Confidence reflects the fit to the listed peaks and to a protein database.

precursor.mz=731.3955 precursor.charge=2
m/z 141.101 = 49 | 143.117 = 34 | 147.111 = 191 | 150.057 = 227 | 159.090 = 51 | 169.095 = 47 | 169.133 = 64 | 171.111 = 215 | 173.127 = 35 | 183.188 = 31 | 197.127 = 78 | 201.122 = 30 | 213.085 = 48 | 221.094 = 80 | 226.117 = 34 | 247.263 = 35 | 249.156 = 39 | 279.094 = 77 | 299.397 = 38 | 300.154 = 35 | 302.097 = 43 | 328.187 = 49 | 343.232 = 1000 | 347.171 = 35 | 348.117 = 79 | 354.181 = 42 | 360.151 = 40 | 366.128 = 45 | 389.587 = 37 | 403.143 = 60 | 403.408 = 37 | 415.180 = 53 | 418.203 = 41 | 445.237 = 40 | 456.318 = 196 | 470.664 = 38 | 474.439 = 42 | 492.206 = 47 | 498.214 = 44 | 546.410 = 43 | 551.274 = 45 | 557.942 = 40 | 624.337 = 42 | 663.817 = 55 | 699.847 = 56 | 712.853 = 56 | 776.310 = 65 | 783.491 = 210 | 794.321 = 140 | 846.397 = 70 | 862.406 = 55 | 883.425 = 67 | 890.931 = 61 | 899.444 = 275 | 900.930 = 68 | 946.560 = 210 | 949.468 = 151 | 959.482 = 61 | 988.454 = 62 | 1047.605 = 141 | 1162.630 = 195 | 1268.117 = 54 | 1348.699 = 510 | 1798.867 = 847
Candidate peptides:
1) IGEDTYDIVIPVK, 99%
PTMs: none
Precursor error: +0.1 ppm
Protein: Transcriptional regulator Kaiso (ZBTB33, Q86T24)
Protein positions: 437-449
Taxon: Homo sapiens
Precursor neutral mass: 1460.776 Da
Fragment assignments:
m/z 343.232: y3
m/z 1348.699: y12
m/z 171.111: b2
m/z 783.491: y7
m/z 946.560: y8
m/z 456.318: y4
m/z 1162.630: y10
m/z 147.111: y1
m/z 1047.605: y9
m/z 794.321: b7
m/z 197.127: internal PV
m/z 279.094: internal YD
m/z 776.310: b7-H2O
m/z 169.133: internal PV-CO
m/z 988.454: b9-H2O
m/z 403.143: internal GEDT
m/z 415.180: b4
m/z 328.187: internal DIV
m/z 498.214: b5-H2O
m/z 302.097: internal GED
m/z 300.154: b3
m/z 143.117: a2

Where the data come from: This sample is of Homo sapiens origin. The sample: strain: HCT116; material: cells; treatment: doxorubicin and biotin; dose: doxorubicin 1 µM; biotin 50 µM; time: 24 h; medium: McCoy's 5A with dialyzed FBS; extract: streptavidin enrichment of biotinylated proteins. Cleaved with trypsin. Data acquired on Q Exactive. Charge deconvolution was applied to those fragments whose charge was readable.